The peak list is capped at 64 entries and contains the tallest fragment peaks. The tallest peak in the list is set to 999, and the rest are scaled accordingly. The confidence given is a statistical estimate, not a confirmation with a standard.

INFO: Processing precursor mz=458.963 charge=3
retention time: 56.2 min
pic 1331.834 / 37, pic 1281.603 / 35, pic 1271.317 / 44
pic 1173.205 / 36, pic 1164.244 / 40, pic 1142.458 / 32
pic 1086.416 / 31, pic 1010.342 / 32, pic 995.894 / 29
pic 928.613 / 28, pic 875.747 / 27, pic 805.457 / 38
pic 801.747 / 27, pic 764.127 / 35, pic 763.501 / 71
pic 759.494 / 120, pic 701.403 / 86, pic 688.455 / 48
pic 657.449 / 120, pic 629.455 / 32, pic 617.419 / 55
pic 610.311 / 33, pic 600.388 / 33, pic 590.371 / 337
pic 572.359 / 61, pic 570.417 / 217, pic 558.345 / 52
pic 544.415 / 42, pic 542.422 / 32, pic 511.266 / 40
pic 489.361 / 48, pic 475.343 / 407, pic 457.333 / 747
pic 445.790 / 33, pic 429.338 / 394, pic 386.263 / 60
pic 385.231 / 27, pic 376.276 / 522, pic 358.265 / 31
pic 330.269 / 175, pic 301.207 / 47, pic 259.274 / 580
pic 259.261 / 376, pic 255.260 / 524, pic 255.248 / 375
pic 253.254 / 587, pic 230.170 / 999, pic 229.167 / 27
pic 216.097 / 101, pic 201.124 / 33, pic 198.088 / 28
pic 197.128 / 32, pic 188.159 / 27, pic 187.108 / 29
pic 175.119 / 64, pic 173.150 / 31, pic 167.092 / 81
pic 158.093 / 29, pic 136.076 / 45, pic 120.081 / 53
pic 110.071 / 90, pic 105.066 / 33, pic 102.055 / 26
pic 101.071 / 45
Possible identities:
1) K[TMT6plex]VLSQDVK[TMT6plex] (probable)
Mods: a TMT 6/10/11-plex tag on K1 and a TMT 6/10/11-plex tag on K8 | Calculated mass: 1373.8648 Da | Explained intensity: 50% | Bond coverage: 6 of 7 | Residues the ladder does not order: K1-V2
Identified fragments: 230.170 is intact tag, 457.333 is b2, 376.276 is y1, 475.343 is y2, 429.338 is a2, 590.371 is y3, 570.417 is b3, 330.269 is a1, 657.449 is b4, 701.403 is y4-17, 572.359 is y3-18, 101.071 is Imm-Q, 805.457 is y5, 629.455 is a4, 542.422 is a3, 358.265 is y1-18

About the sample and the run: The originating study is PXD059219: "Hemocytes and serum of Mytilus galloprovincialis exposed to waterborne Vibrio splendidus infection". Derived from Mytilus galloprovincialis. Experimental condition: run type: fraction series; material: hemocytes; tmt mix: 5 control and 5 Vibrio splendidus infected pools; fraction: high pH fraction 5. The protein sample was treated with trypsin for digestion. Acquired on LTQ Orbitrap Elite.